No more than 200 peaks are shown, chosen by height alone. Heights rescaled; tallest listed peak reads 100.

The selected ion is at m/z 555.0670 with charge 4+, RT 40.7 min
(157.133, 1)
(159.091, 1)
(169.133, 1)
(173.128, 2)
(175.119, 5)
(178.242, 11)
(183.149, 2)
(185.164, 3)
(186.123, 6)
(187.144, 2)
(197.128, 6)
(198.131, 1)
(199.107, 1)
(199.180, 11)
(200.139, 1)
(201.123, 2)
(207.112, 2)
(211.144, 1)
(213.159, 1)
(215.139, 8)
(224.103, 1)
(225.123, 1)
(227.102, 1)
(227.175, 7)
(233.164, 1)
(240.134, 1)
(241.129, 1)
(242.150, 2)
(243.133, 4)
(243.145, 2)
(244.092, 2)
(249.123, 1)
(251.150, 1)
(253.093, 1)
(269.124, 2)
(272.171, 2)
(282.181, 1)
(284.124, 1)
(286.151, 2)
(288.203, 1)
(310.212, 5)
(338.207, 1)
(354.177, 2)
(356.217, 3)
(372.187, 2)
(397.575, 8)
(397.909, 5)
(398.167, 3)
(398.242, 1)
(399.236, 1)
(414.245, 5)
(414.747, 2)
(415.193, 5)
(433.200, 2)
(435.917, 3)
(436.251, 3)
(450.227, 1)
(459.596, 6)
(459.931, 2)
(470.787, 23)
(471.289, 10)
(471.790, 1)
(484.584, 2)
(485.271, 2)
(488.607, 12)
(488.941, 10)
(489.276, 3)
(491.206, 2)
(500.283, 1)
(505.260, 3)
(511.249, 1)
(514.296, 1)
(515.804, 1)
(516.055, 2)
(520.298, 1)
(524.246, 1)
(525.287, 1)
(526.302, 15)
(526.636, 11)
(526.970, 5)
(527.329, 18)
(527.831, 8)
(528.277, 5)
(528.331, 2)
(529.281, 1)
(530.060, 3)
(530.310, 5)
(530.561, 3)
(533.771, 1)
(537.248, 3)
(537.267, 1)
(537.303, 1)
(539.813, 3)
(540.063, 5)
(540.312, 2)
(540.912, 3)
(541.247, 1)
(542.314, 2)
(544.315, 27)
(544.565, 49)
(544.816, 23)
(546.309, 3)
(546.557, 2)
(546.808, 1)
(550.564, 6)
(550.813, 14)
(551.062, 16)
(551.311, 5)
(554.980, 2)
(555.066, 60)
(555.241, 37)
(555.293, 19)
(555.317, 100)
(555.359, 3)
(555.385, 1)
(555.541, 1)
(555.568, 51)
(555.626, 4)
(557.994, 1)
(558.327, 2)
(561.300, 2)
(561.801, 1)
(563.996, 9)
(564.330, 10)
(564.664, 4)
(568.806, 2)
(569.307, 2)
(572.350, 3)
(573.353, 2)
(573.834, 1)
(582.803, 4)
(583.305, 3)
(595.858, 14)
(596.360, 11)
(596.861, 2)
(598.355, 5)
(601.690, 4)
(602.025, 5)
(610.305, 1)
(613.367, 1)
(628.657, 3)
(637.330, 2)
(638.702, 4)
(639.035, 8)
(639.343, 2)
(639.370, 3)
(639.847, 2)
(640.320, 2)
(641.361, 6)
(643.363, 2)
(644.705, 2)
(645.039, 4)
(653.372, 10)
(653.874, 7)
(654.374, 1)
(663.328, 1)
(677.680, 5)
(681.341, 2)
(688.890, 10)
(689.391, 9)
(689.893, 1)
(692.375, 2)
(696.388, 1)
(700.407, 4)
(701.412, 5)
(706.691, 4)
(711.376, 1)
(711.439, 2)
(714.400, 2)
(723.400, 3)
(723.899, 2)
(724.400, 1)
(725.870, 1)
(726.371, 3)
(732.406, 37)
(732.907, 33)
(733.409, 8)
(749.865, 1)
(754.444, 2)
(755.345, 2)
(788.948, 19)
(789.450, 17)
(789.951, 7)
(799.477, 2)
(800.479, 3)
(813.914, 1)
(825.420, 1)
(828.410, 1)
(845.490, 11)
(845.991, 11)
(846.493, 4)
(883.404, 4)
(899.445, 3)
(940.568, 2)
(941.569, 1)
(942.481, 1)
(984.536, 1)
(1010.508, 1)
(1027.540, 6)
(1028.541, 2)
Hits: {"(carb)-GGKEILLSADHIIIATGGRPR": "65%"}
Neutral mass: 2216.239 Da
Peak identities: 555.317 (parent++++ M+1) | 555.066 (parent++++) | 732.406 (y14++) | 732.907 (y14++ M+1) | 470.787 (y9++) | 788.948 (y15++) | 527.329 (y10++) | 789.450 (y15++ M+1) | 551.062 (parent-NH3++++ M+1) | 526.302 (y15+++) | 550.813 (parent-NH3++++) | 595.858 (y11++) | 488.607 (y14+++) | 845.991 (y16++ M+1) | 596.360 (y11++ M+1) | 199.180 (internal IL-CO) | 845.490 (y16++) | 526.636 (y15+++ M+1) | 471.289 (y9++ M+1) | 488.941 (y14+++ M+1) | 653.372 (y12++) | 688.890 (y13++) | 564.330 (y16+++ M+1) | 689.391 (y13++ M+1) | 563.996 (y16+++) | 733.409 (y14++ M+2) | 215.139 (internal EI-CO) | 527.831 (y10++ M+1) | 397.575 (y11+++) | 789.951 (y15++ M+2) | 653.874 (y12++ M+1) | 227.175 (internal IL) | 641.361 (b6) | 550.564 (parent-H2O++++) | 186.123 (internal GK) | 459.596 (y13+++) | 1027.540 (b10) | 414.245 (y8++) | 551.311 (parent-NH3++++ M+2) | 528.277 (b5) | 530.310 (y20++++ M+1) | 397.909 (y11+++ M+1) | 602.025 (y17+++ M+1) | 175.119 (y1) | 526.970 (y15+++ M+2) | 415.193 (b4) | 846.493 (y16++ M+2) | 243.133 (internal EI) | 582.803 (b11++) | 564.664 (y16+++ M+2) | 645.039 (y18+++ M+1) | 601.690 (y17+++) | 436.251 (y12+++ M+1) | 435.917 (y12+++) | 489.276 (y14+++ M+2) | 356.217 (internal EIL) | 398.167 (b4-NH3) | 530.561 (y20++++ M+2) | 530.060 (y20++++) | 723.400 (y14-H2O++) | 583.305 (b11++ M+1) | 286.151 (b3) | 516.055 (y19++++ M+1) | 459.931 (y13+++ M+1) | 723.899 (y14-H2O++ M+1) | 269.124 (b3-NH3) | 201.123 (internal LS) | 639.847 (b12++ M+1) | 714.400 (y7) | 173.128 (internal LS-CO) | 1028.541 (b10 M+1) | 754.444 (b7) | 414.747 (y8++ M+1) | 528.331 (y10++ M+2) | 644.705 (y18+++) | 940.568 (y9) | 596.861 (y11++ M+2) | 542.314 (y5) | 643.363 (y6) | 272.171 (y2) | 639.343 (b12++) | 654.374 (y12++ M+2) | 251.150 (internal HI) | 398.242 (y11+++ M+2) | 338.207 (internal EIL-H2O) | 471.790 (y9++ M+2) | 253.093 (internal DH) | 500.283 (a5) | 689.893 (y13++ M+2) | 511.249 (b5-NH3) | 696.388 (y7-H2O) | 724.400 (y14-H2O++ M+2) | 941.569 (y9 M+1) | 515.804 (y19++++) | 225.123 (internal EI-H2O) | 529.281 (b5 M+1) | 1010.508 (b10-NH3) | 525.287 (y5-NH3) | 613.367 (a6)

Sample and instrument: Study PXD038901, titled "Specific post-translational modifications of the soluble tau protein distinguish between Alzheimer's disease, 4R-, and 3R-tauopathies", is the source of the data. Species of origin: Homo sapiens. The sample: material: post mortem brain cortex. Proteolysis was carried out with trypsin. Spectra were recorded on Orbitrap Fusion Lumos using HCD fragmentation.